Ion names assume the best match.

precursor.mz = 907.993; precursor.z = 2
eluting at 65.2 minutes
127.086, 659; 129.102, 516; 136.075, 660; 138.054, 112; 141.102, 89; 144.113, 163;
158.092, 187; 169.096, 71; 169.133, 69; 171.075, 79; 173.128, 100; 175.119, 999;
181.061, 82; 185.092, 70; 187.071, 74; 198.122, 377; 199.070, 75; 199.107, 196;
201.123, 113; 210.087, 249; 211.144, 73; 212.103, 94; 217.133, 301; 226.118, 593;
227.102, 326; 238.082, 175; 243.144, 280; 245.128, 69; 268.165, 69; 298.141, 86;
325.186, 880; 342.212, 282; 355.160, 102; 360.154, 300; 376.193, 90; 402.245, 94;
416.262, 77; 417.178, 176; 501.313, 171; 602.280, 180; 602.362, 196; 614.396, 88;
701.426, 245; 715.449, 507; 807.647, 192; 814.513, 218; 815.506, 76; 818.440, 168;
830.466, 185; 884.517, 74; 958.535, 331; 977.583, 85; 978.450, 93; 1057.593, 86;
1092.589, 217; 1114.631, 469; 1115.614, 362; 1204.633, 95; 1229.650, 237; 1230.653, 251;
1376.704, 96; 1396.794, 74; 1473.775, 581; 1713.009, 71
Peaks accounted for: 175.119: y1, 416.262: y3, 602.362: y5, 715.449: y6, 830.466: y7, 958.535: y8, 1057.593: y9, 1114.631: y10, 1229.650: y11, 1376.704: y12, 1473.775: y13, 243.144: b2, 342.212: b3, 158.092: y1-NH3, 226.118: b2-NH3, 325.186: b3-NH3, 144.113: a1, 173.128: internal-LS-CO, 201.123: internal-LS, 217.133: internal-PF-CO, 245.128: internal-PF, 268.165: internal-AVP, 360.154: internal-PFD, 417.178: internal-PFDG, 1230.653: y11 13C
Best candidate: K[+43.0058]AVPFDGVQDLSVQIR, probability 0.80

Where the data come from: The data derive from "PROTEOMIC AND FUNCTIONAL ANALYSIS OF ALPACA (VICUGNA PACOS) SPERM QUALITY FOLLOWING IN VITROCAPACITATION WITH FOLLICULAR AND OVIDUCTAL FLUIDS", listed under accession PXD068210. The sample was obtained from Vicugna pacos. Experimental condition: material: follicular fluid; time: preovulatory (7-9 mm follicles). The peptides come from proteins digested with trypsin. MS/MS on Q Exactive, fragmentation by HCD.